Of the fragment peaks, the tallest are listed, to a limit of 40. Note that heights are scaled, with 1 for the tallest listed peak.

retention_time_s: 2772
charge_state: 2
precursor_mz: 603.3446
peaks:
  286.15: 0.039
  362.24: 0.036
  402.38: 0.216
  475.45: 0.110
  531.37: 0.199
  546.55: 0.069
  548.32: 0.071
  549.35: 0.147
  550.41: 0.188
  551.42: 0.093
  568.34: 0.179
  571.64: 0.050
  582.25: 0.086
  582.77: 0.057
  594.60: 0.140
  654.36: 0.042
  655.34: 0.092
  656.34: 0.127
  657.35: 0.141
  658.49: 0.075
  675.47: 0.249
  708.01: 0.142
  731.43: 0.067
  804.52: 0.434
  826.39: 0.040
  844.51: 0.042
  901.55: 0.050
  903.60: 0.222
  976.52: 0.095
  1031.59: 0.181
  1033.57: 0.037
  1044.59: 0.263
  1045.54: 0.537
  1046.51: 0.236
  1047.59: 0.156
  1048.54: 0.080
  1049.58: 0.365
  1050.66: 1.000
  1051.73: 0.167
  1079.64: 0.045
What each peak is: y3+ 402.38, y4+ 531.37, parent-H2O++ 594.60, b3-H2O+ 657.35, b3+ 675.47, b4+ 804.52, b5-NH3+ 901.55, b6+ 1031.59
Candidate: (+304.21)-QELENIR - 45%; (+304.21)-AAVEENLR - 10%
Precursor neutral mass: 1204.675 Da

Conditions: The sample was obtained from Mus musculus. Protein cleavage by trypsin. Mass spectrometer Orbitrap Eclipse, fragmentation CID. Fragment masses are of low resolution, good to about 0.5 m/z.